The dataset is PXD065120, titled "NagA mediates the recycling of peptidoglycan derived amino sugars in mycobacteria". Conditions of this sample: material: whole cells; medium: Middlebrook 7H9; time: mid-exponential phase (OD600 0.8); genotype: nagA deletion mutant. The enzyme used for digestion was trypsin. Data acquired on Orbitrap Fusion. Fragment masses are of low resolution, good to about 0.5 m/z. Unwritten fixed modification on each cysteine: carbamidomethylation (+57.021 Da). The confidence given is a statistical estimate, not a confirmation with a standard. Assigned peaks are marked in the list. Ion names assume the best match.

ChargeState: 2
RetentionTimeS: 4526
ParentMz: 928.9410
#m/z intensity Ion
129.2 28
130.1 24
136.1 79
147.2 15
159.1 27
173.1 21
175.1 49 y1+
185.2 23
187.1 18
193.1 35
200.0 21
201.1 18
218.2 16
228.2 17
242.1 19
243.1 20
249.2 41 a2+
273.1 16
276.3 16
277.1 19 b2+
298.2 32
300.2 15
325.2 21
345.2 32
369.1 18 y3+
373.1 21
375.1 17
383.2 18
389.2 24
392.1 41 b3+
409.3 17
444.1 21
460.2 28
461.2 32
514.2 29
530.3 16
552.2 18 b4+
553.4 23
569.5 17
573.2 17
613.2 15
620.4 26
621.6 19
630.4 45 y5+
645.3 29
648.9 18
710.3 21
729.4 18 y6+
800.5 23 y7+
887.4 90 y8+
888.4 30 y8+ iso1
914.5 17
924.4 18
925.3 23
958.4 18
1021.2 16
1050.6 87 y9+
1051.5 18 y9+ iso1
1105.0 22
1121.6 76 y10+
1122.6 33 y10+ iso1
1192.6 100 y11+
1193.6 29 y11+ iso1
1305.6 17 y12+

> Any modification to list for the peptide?
None to report.

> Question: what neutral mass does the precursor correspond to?
Neutral mass: 1855.867 Da; formula: (m/z − 1.00728) × 2.

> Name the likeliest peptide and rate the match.
1. YLDCLAAYSAVNFGHR (99%)

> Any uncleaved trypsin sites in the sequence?
Missed cleavages: none.

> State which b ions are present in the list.
b2, b3 and b4.

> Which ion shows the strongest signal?
You are looking at y11+ at m/z 1192.6, which corresponds to the last 11 residues (AAYSAVNFGHR), charge 1+.

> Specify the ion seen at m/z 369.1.
The peak at m/z 369.1 is the ion y3+, which here means the last 3 residues (GHR), charge 1+.